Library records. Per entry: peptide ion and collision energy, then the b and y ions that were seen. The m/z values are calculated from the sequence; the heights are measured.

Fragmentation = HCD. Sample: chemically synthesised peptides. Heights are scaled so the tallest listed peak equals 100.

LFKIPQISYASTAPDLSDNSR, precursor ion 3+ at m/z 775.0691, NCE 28
175.119 2 y1
261.160 4 b2
262.151 1 y2
346.172 1 y6++
376.194 5 y3
389.255 6 b3
452.212 38 y8++
464.287 1 b8++
487.731 6 y9++
491.221 3 y4
502.339 14 b4
545.818 2 b9++
578.253 10 y5
581.337 6 b10++
624.853 1 b11++
675.377 1 b12++
691.337 13 y6
710.895 2 b13++
727.450 4 b6
806.364 7 y7
840.534 4 b7
903.417 100 y8
911.434 3 y17++
927.566 3 b8
974.454 15 y9
1032.024 1 y19++
1075.501 7 y10
1090.630 2 b9
1162.533 9 y11
1233.571 5 y12
1349.746 1 b12
1396.634 1 y13
1420.783 4 b13

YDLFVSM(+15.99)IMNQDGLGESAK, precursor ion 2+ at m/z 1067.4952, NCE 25
147.113 8 y1
279.098 6 b2
305.182 19 y3
392.182 41 b3
491.246 43 y5
539.250 29 b4
638.318 24 b5
661.352 28 y7
748.840 6 y14++
776.378 16 y8
871.908 21 y16++
872.386 17 b7
904.437 19 y9
928.450 8 y17++
985.470 10 b8
1018.480 51 y10
1116.510 9 b9
1149.521 75 y11
1262.604 30 y12
1409.640 16 y13
1496.672 100 y14
1595.740 30 y15

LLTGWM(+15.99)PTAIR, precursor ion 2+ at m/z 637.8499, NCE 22
175.119 5 y1
227.175 30 b2
288.203 3 y2
328.223 12 b3
352.692 1 y6++
359.240 3 y3
385.245 3 b4
445.731 7 y7++
460.288 1 y4
474.242 3 y8++
524.766 100 y9++
557.341 44 y5
571.324 7 b5
581.308 12 y10++
704.376 23 y6
718.359 12 b6
890.455 11 y7
916.460 1 b8
947.477 23 y8
987.497 1 b9
1048.524 40 y9
1100.581 2 b10
1161.609 1 y10

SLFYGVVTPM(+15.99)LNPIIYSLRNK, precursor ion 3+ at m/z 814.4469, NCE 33
147.113 7 y1
201.123 73 b2
261.156 11 y2
348.192 44 b3
568.277 7 b5
609.354 5 y10++
617.373 19 y5
667.345 9 b6
739.413 7 y12++
780.436 35 y6
787.940 100 y13++
838.464 34 y14++
887.998 13 y15++
893.520 28 y7
937.532 5 y16++
966.043 20 y17++
1006.604 7 y8
1047.574 11 y18++
1103.657 83 y9
1217.700 27 y10
1330.784 13 y11
1574.872 19 y13

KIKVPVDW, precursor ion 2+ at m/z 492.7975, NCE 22
205.097 78 y1
242.186 9 b2
283.705 1 b5++
320.124 98 y2
333.239 6 b6++
370.281 11 b3
390.753 100 b7++
419.193 2 y3
469.350 53 b4
516.245 79 y4
566.402 4 b5
615.314 15 y5
665.471 65 b6
743.409 36 y6
780.498 78 b7
856.493 50 y7